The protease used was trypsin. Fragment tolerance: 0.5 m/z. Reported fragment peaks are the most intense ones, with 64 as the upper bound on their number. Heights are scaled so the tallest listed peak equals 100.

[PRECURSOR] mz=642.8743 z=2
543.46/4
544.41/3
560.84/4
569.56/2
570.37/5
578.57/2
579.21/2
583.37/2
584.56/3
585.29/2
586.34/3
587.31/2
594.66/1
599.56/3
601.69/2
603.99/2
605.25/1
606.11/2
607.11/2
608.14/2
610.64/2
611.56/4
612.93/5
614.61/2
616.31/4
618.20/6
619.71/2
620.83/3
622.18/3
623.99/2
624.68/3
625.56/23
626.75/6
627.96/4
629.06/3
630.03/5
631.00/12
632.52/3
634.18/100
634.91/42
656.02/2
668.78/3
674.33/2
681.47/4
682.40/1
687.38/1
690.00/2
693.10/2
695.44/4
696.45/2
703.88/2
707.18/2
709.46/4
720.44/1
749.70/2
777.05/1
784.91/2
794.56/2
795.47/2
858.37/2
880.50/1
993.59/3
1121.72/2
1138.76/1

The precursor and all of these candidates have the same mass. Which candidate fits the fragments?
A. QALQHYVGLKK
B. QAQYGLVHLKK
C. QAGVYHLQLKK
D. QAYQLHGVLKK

Best fit: D

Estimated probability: 0.98
Labelled peaks: {"586.34": "b5-H2O", "634.18": "precursor-H2O^2", "681.47": "y6", "682.40": "y6+i", "993.59": "b9-NH3"}